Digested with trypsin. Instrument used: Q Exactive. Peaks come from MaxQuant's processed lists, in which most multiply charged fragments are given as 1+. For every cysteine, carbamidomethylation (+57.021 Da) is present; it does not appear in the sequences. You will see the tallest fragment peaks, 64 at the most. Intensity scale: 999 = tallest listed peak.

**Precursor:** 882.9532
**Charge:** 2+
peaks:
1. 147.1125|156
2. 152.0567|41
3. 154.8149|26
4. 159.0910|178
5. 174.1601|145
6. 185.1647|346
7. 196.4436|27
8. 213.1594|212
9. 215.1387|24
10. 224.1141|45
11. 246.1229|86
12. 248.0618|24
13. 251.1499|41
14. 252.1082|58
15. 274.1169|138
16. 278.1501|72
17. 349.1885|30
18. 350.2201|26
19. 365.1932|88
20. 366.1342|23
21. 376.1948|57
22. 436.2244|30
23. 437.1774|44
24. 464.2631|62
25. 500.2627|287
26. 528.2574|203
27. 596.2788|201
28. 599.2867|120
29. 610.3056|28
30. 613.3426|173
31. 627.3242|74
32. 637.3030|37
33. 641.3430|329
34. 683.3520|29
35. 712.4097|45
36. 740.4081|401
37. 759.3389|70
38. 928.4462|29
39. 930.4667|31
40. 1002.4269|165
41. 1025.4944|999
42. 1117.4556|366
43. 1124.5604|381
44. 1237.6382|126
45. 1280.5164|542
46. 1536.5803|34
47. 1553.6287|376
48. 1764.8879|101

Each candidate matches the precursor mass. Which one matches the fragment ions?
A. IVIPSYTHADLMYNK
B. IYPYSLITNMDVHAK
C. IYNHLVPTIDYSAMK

C, namely IYNHLVPTIDYSAMK. Matched fragment ions of the b and y series: 2 for A, 1 for B and 12 for C.

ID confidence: 99%
Matched peaks: 147.1125 (y1), 278.1501 (y2), 349.1885 (y3), 436.2244 (y4), 599.2867 (y5), 928.4462 (y8), 1025.4944 (y9), 1124.5604 (y10), 1237.6382 (y11), 528.2574 (b4), 641.3430 (b5), 740.4081 (b6), 500.2627 (a4), 613.3426 (a5), 712.4097 (a6), 1764.8879 (precursor), 185.1647 (int LV-CO), 213.1594 (int LV), 215.1387 (int TI), 224.1141 (int NH-CO), 251.1499 (int HL), 252.1082 (int NH), 350.2201 (int HLV), 365.1932 (int NHL), 464.2631 (int NHLV)